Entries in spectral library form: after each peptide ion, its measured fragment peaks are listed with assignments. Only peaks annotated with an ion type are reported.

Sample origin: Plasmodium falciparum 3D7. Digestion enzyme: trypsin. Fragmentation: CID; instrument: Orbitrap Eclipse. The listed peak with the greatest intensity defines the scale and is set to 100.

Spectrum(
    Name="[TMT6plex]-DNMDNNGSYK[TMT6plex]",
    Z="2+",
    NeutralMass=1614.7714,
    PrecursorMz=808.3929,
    x=np.array([345.197, 376.276, 459.240, 539.339, 562.286, 590.281, 626.371, 683.393, 705.308, 797.436, 799.387, 799.879, 819.350, 894.452, 911.478, 933.393, 990.414, 1026.505, 1077.446, 1157.546, 1222.499, 1240.510, 1254.562, 1271.588]),
    y=np.array([11.7, 10.4, 6.1, 9.5, 4.7, 6.9, 5.7, 12.8, 78.2, 8.0, 32.4, 100.0, 6.1, 9.3, 74.6, 9.4, 5.0, 13.2, 8.5, 8.0, 4.6, 10.6, 4.3, 24.7]),
    annotation=["b1", "y1", "b2", "y2", "a3", "b3", "y3", "y4", "b4", "y5", "p-H2O^2", "p-NH3^2", "b5", "y6-NH3", "y6", "b6", "b7", "y7", "b8", "y8", "b9-H2O", "b9", "y9-NH3", "y9"]
)
Assignment confidence: firm, 99%

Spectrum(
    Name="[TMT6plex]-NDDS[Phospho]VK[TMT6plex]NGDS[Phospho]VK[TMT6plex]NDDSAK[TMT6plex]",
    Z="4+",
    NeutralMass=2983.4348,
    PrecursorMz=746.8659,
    x=np.array([459.240, 534.345, 574.267, 599.300, 618.354, 643.288, 649.372, 667.887, 804.403, 817.705, 894.431]),
    y=np.array([58.7, 100.0, 91.3, 30.3, 46.9, 62.0, 72.5, 72.6, 24.5, 25.9, 25.9]),
    annotation=["b2", "y3", "b3", "b6^2", "y7^2", "b4-H3PO4", "y4", "y8^2", "y15^3", "b15^3", "y12^2"]
)
Assignment confidence: firm, 99%